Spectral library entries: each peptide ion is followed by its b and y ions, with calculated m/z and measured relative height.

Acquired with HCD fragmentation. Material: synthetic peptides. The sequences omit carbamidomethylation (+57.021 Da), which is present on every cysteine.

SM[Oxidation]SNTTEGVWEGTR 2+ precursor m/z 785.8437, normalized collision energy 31
175.119/192 <y1>
235.075/705 <b2>
322.107/95 <b3>
333.188/511 <y3>
462.231/286 <y4>
537.197/87 <b5>
648.310/678 <y5>
747.378/158 <y6>
804.400/1000 <y7>
933.442/590 <y8>
1034.490/752 <y9>
1135.538/550 <y10>
1249.581/274 <y11>
1336.613/900 <y12>

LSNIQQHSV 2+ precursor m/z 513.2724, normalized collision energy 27
118.086/15 <y1>
201.123/625 <b2>
205.118/101 <y2>
299.651/10 <y5(2+)>
315.166/583 <b3>
342.177/393 <y3>
356.193/81 <y6(2+)>
411.217/38 <b7(2+)>
413.214/259 <y7(2+)>
428.250/226 <b4>
454.733/90 <b8(2+)>
456.730/229 <y8(2+)>
470.236/339 <y4>
556.309/58 <b5>
598.294/895 <y5>
684.367/24 <b6>
711.378/493 <y6>
821.426/49 <b7>
825.421/1000 <y7>
908.458/9 <b8>
912.453/927 <y8>

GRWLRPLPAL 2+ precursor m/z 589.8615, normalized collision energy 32
132.102/252 <y1>
203.139/101 <y2>
214.130/325 <b2>
300.192/1000 <y3>
440.269/282 <b7(2+)>
510.329/238 <y5>
513.293/178 <b4>
524.314/120 <b9(2+)>
666.430/161 <y6>
669.394/107 <b5>
779.514/177 <y7>
965.593/954 <y8>

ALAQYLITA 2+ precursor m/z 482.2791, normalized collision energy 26
185.128/271 <b2>
191.103/1000 <y2>
256.166/152 <b3>
304.187/56 <y3>
384.224/42 <b4>
547.287/250 <b5>
660.372/427 <b6>
773.456/150 <b7>

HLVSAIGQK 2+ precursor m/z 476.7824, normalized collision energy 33
147.113/254 <y1>
251.150/1000 <b2>
275.171/80 <y2>
332.193/522 <y3>
339.700/13 <b7(2+)>
350.219/171 <b3>
437.251/57 <b4>
445.277/186 <y4>
508.288/299 <b5>
516.314/95 <y5>
603.346/264 <y6>
621.372/123 <b6>
678.393/85 <b7>
702.414/572 <y7>
806.452/24 <b8>
815.499/235 <y8>

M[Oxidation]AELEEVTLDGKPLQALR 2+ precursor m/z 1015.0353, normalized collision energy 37
175.119/145 <y1>
219.080/613 <b2>
288.203/42 <y2>
348.122/686 <b3>
359.240/83 <y3>
461.206/138 <b4>
487.299/52 <y4>
555.835/16 <y10(2+)>
590.249/71 <b5>
600.383/31 <y5>
606.359/19 <y11(2+)>
697.436/580 <y6>
719.292/70 <b6>
720.414/11 <y13(2+)>
818.360/18 <b7>
825.531/63 <y7>
841.478/20 <y15(2+)>
882.552/1000 <y8>
919.408/19 <b8>
997.579/315 <y9>
1110.663/260 <y10>
1211.711/539 <y11>
1310.779/253 <y12>
1439.822/184 <y13>
1568.864/140 <y14>
1681.948/61 <y15>
1810.991/21 <y16>

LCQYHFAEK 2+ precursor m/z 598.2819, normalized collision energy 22
147.113/216 <y1>
274.122/678 <b2>
276.155/101 <y2>
347.193/133 <y3>
402.181/184 <b3>
460.708/9 <b7(2+)>
461.725/62 <y7(2+)>
494.261/228 <y4>
525.229/48 <b8(2+)>
541.740/1000 <y8(2+)>
565.244/96 <b4>
631.320/302 <y5>
702.303/154 <b5>
794.383/339 <y6>
849.371/96 <b6>
920.408/98 <b7>
922.442/786 <y7>
1049.451/233 <b8>
1082.472/74 <y8>

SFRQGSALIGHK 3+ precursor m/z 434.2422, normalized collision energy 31
147.113/523 <y1>
227.642/142 <y4(2+)>
284.172/421 <y2>
332.164/128 <b6(2+)>
341.193/668 <y3>
391.209/104 <b3>
454.277/1000 <y4>
509.277/103 <b10(2+)>
533.809/305 <y10(2+)>
567.361/466 <y5>
576.289/333 <b5>
607.344/139 <y11(2+)>
638.398/256 <y6>
663.321/364 <b6>
725.430/135 <y7>
734.358/838 <b7>
847.442/348 <b8>

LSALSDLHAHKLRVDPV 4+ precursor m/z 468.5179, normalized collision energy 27
118.086/40 <y1>
201.123/218 <b2>
215.139/288 <y2>
272.160/84 <b3>
330.166/10 <y3>
385.245/7 <b4>
391.228/15 <y10(3+)>
413.761/23 <y7(2+)>
428.923/65 <y11(3+)>
467.265/4 <y12(3+)>
482.290/21 <y8(2+)>
496.276/95 <y13(3+)>
517.809/41 <y9(2+)>
533.970/313 <y14(3+)>
552.978/19 <b15(3+)>
557.649/211 <y15(3+)>
585.328/31 <b16(3+)>
585.336/31 <y5>
586.338/101 <y10(2+)>
586.660/260 <y16(3+)>
587.322/105 <b11(2+)>
642.880/121 <y11(2+)>
698.420/40 <y6>
700.388/159 <b7>
700.394/159 <y12(2+)>
721.915/4 <b13(2+)>
743.910/1000 <y13(2+)>
800.452/466 <y14(2+)>
826.515/19 <y7>
828.963/4 <b15(2+)>
835.970/35 <y15(2+)>
963.573/22 <y8>
1034.611/20 <y9>
1171.669/4 <y10>

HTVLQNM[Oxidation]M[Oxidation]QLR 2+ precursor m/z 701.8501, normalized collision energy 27
175.119/137 <y1>
239.114/1000 <b2>
338.182/236 <b3>
451.266/182 <b4>
533.263/122 <y8(2+)>
579.325/123 <b5>
633.321/66 <y10(2+)>
824.375/215 <y6>
952.434/351 <y7>
1065.518/365 <y8>
1164.586/758 <y9>
1265.634/220 <y10>

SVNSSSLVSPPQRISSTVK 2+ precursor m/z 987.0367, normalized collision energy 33
147.113/105 <y1>
187.108/128 <b2>
246.181/63 <y2>
301.151/90 <b3>
388.183/95 <b4>
434.261/43 <y4>
521.293/53 <y5>
649.875/72 <y12(2+)>
675.331/45 <b7>
749.933/42 <y14(2+)>
774.399/39 <b8>
793.449/34 <y15(2+)>
836.965/62 <y16(2+)>
893.987/114 <y17(2+)>
1015.589/123 <y9>
1112.642/1000 <y10>
1199.674/940 <y11>
1298.743/409 <y12>
1411.827/137 <y13>
1498.859/131 <y14>
1585.891/80 <y15>
1672.923/39 <y16>

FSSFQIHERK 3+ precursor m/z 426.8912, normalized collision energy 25
147.113/9 <y1>
235.108/107 <b2>
285.161/9 <y4(2+)>
303.214/36 <y2>
322.140/6 <b3>
341.703/8 <y5(2+)>
405.733/42 <y6(2+)>
424.208/1 <b7(2+)>
432.257/37 <y3>
479.267/106 <y7(2+)>
522.783/688 <y8(2+)>
566.299/1000 <y9(2+)>
569.315/110 <y4>
597.267/2 <b5>
682.399/52 <y5>
810.458/29 <y6>
957.526/4 <y7>

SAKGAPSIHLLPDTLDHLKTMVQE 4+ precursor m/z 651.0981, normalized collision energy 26
148.060/438 <y1>
159.076/79 <b2>
276.119/443 <y2>
287.171/43 <b3>
344.193/50 <b4>
375.187/80 <y3>
415.230/168 <b5>
425.233/1000 <b9(2+)>
481.775/930 <b10(2+)>
493.260/208 <y8(2+)>
538.317/900 <b11(2+)>
550.774/59 <y9(2+)>
585.313/347 <b17(3+)>
599.315/107 <b7>
623.007/124 <b18(3+)>
630.664/396 <y16(3+)>
644.356/386 <b13(2+)>
657.840/305 <y11(2+)>
665.706/67 <b19(3+)>
668.359/27 <y17(3+)>
694.880/178 <b14(2+)>
699.388/113 <b20(3+)>
712.399/357 <b8>
729.721/179 <y19(3+)>
735.371/160 <y6>
743.068/179 <b21(3+)>
751.422/53 <b15(2+)>
753.400/49 <y20(3+)>
763.880/490 <y13(2+)>
772.407/537 <y21(3+)>
776.091/562 <b22(3+)>
808.936/294 <b16(2+)>
815.105/148 <y22(3+)>
818.777/248 <b23(3+)>
820.422/313 <y14(2+)>
848.455/134 <y7>
849.458/96 <b9>
876.964/271 <y15(2+)>
877.465/280 <b17(2+)>
945.493/90 <y16(2+)>
962.542/29 <b10>
985.514/53 <y8>
1075.626/68 <b11>
1100.541/45 <y9>